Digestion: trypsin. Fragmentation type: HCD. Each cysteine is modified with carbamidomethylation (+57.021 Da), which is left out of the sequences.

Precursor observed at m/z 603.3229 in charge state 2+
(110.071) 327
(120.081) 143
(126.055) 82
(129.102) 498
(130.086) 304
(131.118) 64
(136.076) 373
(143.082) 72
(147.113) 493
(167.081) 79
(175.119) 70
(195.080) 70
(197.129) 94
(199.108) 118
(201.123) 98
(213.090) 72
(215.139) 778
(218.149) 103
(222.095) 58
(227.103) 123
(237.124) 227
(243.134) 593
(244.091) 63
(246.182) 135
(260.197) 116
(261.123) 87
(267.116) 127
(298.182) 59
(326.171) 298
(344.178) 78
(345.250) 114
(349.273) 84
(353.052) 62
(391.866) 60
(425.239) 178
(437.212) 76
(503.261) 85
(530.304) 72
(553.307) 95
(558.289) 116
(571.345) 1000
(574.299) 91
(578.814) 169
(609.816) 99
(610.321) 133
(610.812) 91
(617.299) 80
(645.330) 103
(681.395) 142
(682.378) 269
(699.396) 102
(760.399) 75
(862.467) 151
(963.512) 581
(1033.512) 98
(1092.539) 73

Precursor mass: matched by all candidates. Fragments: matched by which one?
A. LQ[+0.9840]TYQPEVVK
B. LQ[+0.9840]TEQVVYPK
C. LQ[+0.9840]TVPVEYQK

(A)
The b and y ion matches total 8 for A, 6 for B and 6 for C.

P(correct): 99%
Fragment matches:
y1 147.113
y2 246.182
y3 345.250
y5 571.345
y7 862.467
y8 963.512
b2 243.134
b3 344.178
y1-H2O 129.102
y1-NH3 130.086
y6-H2O 681.395
y6-NH3 682.378
b3-H2O 326.171
b5-H2O 617.299
a2 215.139
PE-CO internal 199.108
PE internal 227.103
PEVV internal 425.239
immonium Y 136.076